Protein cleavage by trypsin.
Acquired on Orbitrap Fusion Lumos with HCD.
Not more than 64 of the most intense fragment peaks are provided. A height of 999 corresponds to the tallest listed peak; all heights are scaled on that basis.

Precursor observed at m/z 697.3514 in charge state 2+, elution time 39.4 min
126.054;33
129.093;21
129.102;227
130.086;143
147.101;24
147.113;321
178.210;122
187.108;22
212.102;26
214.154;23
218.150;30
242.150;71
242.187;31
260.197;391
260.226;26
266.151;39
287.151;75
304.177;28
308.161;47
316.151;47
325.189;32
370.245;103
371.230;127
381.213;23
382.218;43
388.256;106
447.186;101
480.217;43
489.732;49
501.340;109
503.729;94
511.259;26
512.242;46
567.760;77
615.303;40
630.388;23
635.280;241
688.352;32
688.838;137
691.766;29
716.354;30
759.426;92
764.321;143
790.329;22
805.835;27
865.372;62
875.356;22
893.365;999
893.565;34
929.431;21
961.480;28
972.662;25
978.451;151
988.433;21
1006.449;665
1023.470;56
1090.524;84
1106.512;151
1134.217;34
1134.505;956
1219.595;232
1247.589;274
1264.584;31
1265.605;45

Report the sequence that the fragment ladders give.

The neutral mass calculated from the precursor m/z 697.3514 and charge 2+ is 1392.688 Da.

y series | from C-terminus | start H2O + H+ (19.018):
y1 147.113: +128.095 = K
y2 260.197: +113.084 = L/I
y3 388.256: +128.059 = Q
y4 501.340: +113.084 = L/I
y5 630.388: +129.048 = E
y6 759.426: +129.038 = E
y8 961.480: +202.054 = possibly D + S (order not shown)
y9 1090.524: +129.044 = E
Remainder from the last y ion to MH+: 303.17 = possibly F + R (order not shown)

b ladder, read from the N-terminal end, beginning with a proton (1.007):
b2 304.177: +303.170 = possibly F + R (order not shown)
b? 635.280: +331.103 = a stretch of undetermined residues
b? 764.321: +129.041 = E
b? 893.365: +129.044 = E
b? 1006.449: +113.084 = L/I
b? 1134.505: +128.056 = Q
b? 1247.589: +113.084 = L/I
Gap from the last b ion to MH+ - H2O: 128.10 = K

That gives [303.170 Da]E[202.054 Da]EELQLK; these steps do not settle the rest. L = Leu or Ile.

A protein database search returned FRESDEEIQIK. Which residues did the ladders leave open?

The gap of 303.170 is FR, calculated 303.170.
The gap of 202.054 is SD, calculated 202.059.
Whole peptide: calculated 1392.689 Da, measured 1392.688.

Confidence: 0.99
Assignments:
147.113	y1
260.197	y2
388.256	y3
501.340	y4
630.388	y5
759.426	y6
961.480	y8
1090.524	y9
304.177	b2
635.280	b5
764.321	b6
893.365	b7
447.186	b7 2+
1006.449	b8
503.729	b8 2+
1134.505	b9
567.760	b9 2+
1247.589	b10
129.102	y1-H2O
130.086	y1-NH3
242.187	y2-H2O
370.245	y3-H2O
371.230	y3-NH3
287.151	b2-NH3
875.356	b7-H2O
988.433	b8-H2O
865.372	a7
978.451	a8
1106.512	a9
1219.595	a10
688.352	p-H2O 2+
688.838	p-NH3 2+
214.154	internal IQ-CO
242.150	internal IQ